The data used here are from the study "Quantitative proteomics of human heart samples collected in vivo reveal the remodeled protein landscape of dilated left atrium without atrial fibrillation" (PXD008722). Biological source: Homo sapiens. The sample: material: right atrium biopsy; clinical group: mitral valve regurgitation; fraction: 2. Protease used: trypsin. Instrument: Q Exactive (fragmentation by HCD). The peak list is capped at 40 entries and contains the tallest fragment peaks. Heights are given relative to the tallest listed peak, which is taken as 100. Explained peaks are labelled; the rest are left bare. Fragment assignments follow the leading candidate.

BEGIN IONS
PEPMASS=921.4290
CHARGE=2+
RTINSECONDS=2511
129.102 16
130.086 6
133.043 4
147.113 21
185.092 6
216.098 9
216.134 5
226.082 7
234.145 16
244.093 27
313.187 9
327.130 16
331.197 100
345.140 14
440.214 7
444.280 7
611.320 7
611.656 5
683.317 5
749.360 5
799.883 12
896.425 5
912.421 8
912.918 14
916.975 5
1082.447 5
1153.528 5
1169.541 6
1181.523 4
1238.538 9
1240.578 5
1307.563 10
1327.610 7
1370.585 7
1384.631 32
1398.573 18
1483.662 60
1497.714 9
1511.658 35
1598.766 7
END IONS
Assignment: no reliable match
Observed mass: 1840.843 Da